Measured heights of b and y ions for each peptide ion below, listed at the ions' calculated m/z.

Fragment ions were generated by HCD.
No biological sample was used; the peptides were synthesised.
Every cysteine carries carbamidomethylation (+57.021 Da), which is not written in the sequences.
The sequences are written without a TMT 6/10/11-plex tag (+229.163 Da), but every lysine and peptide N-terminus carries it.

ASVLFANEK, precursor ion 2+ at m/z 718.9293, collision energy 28
1136.6512 = 0.23 (y8)
1061.5829 = 0.26 (b8)
1049.6193 = 0.12 (y7)
950.5508 = 0.55 (y6)
837.4668 = 0.58 (y5)
818.4974 = 0.26 (b6)
747.4603 = 0.27 (b5)
690.3984 = 0.49 (y4)
619.3613 = 0.31 (y3)
600.3918 = 0.63 (b4)
505.3183 = 0.12 (y2)
487.3078 = 0.88 (b3)
388.2393 = 0.28 (b2)
376.2757 = 1.00 (y1)
301.2073 = 0.59 (b1)

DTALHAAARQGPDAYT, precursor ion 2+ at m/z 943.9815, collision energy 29
1542.7660 = 0.05 (y15)
1441.7183 = 0.02 (y14)
1370.6812 = 0.03 (y13)
1257.5970 = 0.12 (y12)
1136.6373 = 0.02 (b9)
1120.5382 = 0.10 (y11)
1049.5011 = 0.07 (y10)
980.5363 = 0.03 (b8)
978.4639 = 0.04 (y9)
909.4991 = 0.04 (b7)
907.4268 = 0.03 (y8)
884.4524 = 0.25 (b15²⁺)
838.4620 = 0.07 (b6)
802.9208 = 0.13 (b14²⁺)
771.8866 = 0.03 (y15²⁺)
767.4022 = 1.00 (b13²⁺)
751.3257 = 0.01 (y7)
709.8887 = 0.01 (b12²⁺)
661.3624 = 0.03 (b11²⁺)
632.8516 = 0.03 (b10²⁺)
630.3660 = 0.17 (b4)
623.2672 = 0.01 (y6)
568.8223 = 0.04 (b9²⁺)
517.2819 = 0.10 (b3)
446.2448 = 0.05 (b2)
345.1971 = 0.13 (b1)

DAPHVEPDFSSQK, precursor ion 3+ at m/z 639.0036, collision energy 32
1265.6575 = 0.01 (y9)
1166.5891 = 0.06 (y8)
1037.5465 = 0.35 (y7)
940.4937 = 0.06 (y6)
878.4570 = 0.17 (b6)
825.4668 = 0.14 (y5)
749.4144 = 0.09 (b5)
678.3984 = 0.22 (y4)
662.8222 = 0.02 (b10²⁺)
650.3459 = 0.25 (b4)
619.3062 = 0.03 (b9²⁺)
591.3663 = 0.19 (y3)
583.7982 = 0.01 (y8²⁺)
545.7720 = 0.13 (b8²⁺)
519.2769 = 0.20 (y7²⁺)
513.2870 = 0.19 (b3)
504.3343 = 0.10 (y2)
488.2585 = 0.03 (b7²⁺)
439.7321 = 0.58 (b6²⁺)
416.2343 = 0.15 (b2)
413.2370 = 0.01 (y5²⁺)
376.2757 = 0.14 (y1)
375.2108 = 0.27 (b5²⁺)
345.1971 = 0.04 (b1)
325.6766 = 1.00 (b4²⁺)

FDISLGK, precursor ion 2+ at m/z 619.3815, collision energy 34
861.5243 = 0.24 (y6)
805.4657 = 0.15 (b5)
746.4974 = 0.60 (y5)
692.3817 = 0.23 (b4)
633.4133 = 0.51 (y4)
605.3496 = 0.28 (b3)
546.3813 = 0.23 (y3)
492.2656 = 1.00 (b2)
433.2972 = 0.39 (y2)
377.2386 = 0.28 (b1)
376.2757 = 0.14 (y1)

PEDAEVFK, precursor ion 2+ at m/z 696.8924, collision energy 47
1066.5618 = 0.02 (y7)
1017.5090 = 0.02 (b7)
937.5192 = 0.03 (y6)
870.4406 = 0.10 (b6)
822.4922 = 0.09 (y5)
771.3722 = 0.50 (b5)
751.4551 = 0.05 (y4)
642.3297 = 0.24 (b4)
622.4125 = 0.15 (y3)
571.2925 = 1.00 (b3)
523.3442 = 0.39 (y2)
456.2656 = 0.29 (b2)
376.2757 = 0.46 (y1)
327.2230 = 0.02 (b1)

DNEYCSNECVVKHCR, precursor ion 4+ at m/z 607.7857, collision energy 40
1187.6339 = 0.01 (y7)
998.4087 = 0.01 (b6)
928.5349 = 0.02 (y5)
920.9263 = 0.01 (y12²⁺)
839.3947 = 0.09 (y11²⁺)
829.4664 = 0.03 (y4)
759.3793 = 0.18 (y10²⁺)
751.3460 = 0.30 (b4)
715.8633 = 0.12 (y9²⁺)
658.8419 = 0.14 (y8²⁺)
594.3206 = 0.22 (y7²⁺)
588.2827 = 1.00 (b3)
514.3052 = 0.12 (y6²⁺)
472.2085 = 0.09 (y3)
464.7711 = 0.13 (y5²⁺)
459.2401 = 0.33 (b2)
415.2368 = 0.09 (y4²⁺)
345.1971 = 0.15 (b1)
335.1496 = 0.09 (y2)
236.6079 = 0.02 (y3²⁺)
175.1190 = 0.16 (y1)

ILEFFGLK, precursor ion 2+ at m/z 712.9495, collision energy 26
1082.6448 = 0.90 (y7)
1049.6233 = 0.32 (b7)
969.5607 = 0.41 (y6)
936.5392 = 0.16 (b6)
879.5178 = 0.38 (b5)
840.5181 = 0.82 (y5)
732.4493 = 0.39 (b4)
693.4497 = 0.46 (y4)
585.3809 = 0.75 (b3)
546.3813 = 0.57 (y3)
489.3598 = 0.09 (y2)
456.3383 = 0.55 (b2)
376.2757 = 0.57 (y1)
343.2543 = 1.00 (b1)

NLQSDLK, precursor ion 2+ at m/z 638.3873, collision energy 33
932.5614 = 0.13 (y6)
900.4988 = 0.08 (b6)
819.4774 = 0.20 (y5)
787.4147 = 0.65 (b5)
691.4188 = 0.28 (y4)
672.3878 = 0.08 (b4)
604.3867 = 0.11 (y3)
585.3558 = 0.32 (b3)
489.3598 = 1.00 (y2)
457.2972 = 0.32 (b2)
376.2757 = 0.28 (y1)
344.2131 = 0.55 (b1)